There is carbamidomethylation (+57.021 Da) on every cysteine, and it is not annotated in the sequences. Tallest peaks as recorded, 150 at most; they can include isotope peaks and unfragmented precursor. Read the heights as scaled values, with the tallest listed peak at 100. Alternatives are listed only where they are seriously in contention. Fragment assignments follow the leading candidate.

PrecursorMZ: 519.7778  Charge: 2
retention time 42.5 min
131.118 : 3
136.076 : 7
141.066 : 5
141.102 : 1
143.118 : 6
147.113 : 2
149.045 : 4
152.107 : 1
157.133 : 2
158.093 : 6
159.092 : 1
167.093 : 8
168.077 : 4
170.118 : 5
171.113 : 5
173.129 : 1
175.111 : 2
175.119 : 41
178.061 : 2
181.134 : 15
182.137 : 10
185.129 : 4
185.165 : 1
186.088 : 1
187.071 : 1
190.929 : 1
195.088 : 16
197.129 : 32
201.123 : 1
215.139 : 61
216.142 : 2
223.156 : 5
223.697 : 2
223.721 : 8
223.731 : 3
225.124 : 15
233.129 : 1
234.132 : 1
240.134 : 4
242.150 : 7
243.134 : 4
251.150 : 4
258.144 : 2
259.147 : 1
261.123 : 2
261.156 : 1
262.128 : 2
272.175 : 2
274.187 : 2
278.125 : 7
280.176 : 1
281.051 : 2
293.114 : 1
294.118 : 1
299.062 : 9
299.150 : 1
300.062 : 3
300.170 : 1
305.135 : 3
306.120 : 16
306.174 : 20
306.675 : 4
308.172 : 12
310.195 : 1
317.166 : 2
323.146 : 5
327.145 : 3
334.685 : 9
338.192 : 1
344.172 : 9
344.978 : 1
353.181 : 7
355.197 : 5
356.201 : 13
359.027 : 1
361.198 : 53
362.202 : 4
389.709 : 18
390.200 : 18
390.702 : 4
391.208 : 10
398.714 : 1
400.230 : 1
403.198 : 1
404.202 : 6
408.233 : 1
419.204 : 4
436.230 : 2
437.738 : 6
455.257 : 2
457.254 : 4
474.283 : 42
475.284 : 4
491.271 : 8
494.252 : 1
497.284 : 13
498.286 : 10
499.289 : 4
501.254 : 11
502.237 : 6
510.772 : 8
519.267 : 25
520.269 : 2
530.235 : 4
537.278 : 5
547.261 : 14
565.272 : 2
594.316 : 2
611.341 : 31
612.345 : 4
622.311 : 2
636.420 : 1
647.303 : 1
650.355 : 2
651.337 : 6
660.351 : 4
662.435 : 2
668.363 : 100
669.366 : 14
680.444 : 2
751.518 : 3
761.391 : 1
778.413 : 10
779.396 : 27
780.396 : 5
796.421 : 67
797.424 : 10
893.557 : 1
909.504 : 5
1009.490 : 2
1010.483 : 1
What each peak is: 158.093 y1-NH3; 159.092 imm. W; 167.093 GH-CO internal; 175.119 y1; 186.088 QG internal; 195.088 GH internal; 215.139 a2; 216.142 a2 13C; 223.156 HI-CO internal; 225.124 b2-H2O; 242.150 LQ internal; 243.134 b2; 251.150 HI internal; 272.175 IW-CO internal; 300.170 IW internal; 306.174 y4++; 306.675 y4++ 13C; 308.172 GHI internal; 323.146 QGH internal; 334.685 y5++; 344.172 y2-NH3; 353.181 b3-H2O; 361.198 y2; 362.202 y2 13C; 390.200 y6-NH3++; 390.702 y6-NH3++ 13C; 398.714 y6++; 436.230 LQGH internal; 455.257 y7++; 457.254 y3-NH3; 474.283 y3; 475.284 y3 13C; 494.252 GHIW internal; 510.772 precursor-H2O++; 537.278 a5; 547.261 b5-H2O; 565.272 b5; 594.316 y4-NH3; 611.341 y4; 612.345 y4 13C; 651.337 y5-NH3; 660.351 b6-H2O; 668.363 y5; 669.366 y5 13C; 779.396 y6-NH3; 780.396 y6-NH3 13C; 796.421 y6; 797.424 y6 13C; 909.504 y7
Assignment: ELQGHIWR, 99%
Formula: C47H71N15O12
Calculated mass: 1037.5407 Da
Precursor mass error: +0.4 ppm
Backbone bonds with an ion: 7 of 7
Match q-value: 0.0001
Measured neutral mass: 1037.541 Da
Residues the ladder does not order: none

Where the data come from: Taxonomy: Cajanus cajan. Sample conditions: material: leaf. Peptides were produced with trypsin as the protease. Instrument for these spectra: Q Exactive HF.